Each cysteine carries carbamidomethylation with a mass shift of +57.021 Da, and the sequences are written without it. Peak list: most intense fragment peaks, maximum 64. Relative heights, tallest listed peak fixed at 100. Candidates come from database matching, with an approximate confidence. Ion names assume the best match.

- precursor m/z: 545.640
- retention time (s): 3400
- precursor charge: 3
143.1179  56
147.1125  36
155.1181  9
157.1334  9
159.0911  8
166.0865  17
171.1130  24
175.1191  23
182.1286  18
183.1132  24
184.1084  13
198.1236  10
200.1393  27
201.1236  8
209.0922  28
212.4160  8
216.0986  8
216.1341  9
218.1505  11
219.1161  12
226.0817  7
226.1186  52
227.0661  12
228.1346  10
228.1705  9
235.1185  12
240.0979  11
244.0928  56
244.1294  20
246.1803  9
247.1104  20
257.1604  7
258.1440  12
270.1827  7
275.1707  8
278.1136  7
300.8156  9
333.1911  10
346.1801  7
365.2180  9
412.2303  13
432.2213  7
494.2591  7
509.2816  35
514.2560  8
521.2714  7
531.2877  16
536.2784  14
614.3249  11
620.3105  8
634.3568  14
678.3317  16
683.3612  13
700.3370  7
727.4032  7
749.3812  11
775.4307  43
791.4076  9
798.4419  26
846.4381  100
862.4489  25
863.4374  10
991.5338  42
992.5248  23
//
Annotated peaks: 147.1125 y1; 275.1707 y2; 412.2303 y3; 509.2816 y4; 991.5338 y9; 683.3612 y12(2+); 171.1130 b2; 270.1827 b3; 798.4419 b8; 257.1604 y2-H2O; 258.1440 y2-NH3; 620.3105 y5-NH3; 143.1179 a2; 346.1801 internal VM[Oxidation]V
Peptide matches:
- GLVM[Oxidation]VKPGSIQPHQK [99%]
Modifications: oxidation on M4; Calculated monoisotopic mass: 1633.8974 Da; Share of listed intensity explained: 26%; Bond coverage: 8 of 14; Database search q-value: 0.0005; Source protein: Elongation factor Tu, mitochondrial (Tufm, P85834); Location: 337-351; Organism: Rattus norvegicus; Order not fixed by the main ion series: G1-L2, M4-K6, P7-G8, S9-Q11

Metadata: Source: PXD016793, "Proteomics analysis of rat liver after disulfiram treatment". The origin of the sample is Rattus norvegicus. Digestion protease: trypsin. The mass spectrometer used was Q Exactive, with HCD as the fragmentation method.